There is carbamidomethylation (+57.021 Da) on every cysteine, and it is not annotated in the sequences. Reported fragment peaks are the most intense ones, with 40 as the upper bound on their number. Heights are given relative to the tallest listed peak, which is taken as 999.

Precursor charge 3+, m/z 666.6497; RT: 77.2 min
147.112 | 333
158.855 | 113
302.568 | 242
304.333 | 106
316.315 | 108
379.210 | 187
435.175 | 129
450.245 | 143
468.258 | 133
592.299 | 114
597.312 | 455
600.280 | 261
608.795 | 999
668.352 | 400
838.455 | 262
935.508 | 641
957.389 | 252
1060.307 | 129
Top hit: GQDFAEATNEPGLAFAFGR - high
Chemical formula: C89H128N24O29
Mass error: -0.3 ppm
Bonds covered: 6 of 18
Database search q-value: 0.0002
Source protein: saccharopepsin (ASPBRDRAFT_203769, A0A1L9UWL2)
Protein positions: 169-187
Peak identities: {"y3": 379.21, "y4": 450.25, "y5": 597.31, "y6": 668.35, "y8": 838.46, "y9": 935.51, "y9^2": 468.26}

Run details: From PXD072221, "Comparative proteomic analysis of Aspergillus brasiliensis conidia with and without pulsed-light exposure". The sample was obtained from Aspergillus brasiliensis CBS 101740. Experimental condition: strain: CBS 101740; material: conidia; treatment: pulsed light; dose: 1.24 J/cm2. Peptides were produced with trypsin as the protease. The spectra were recorded on Q Exactive HF.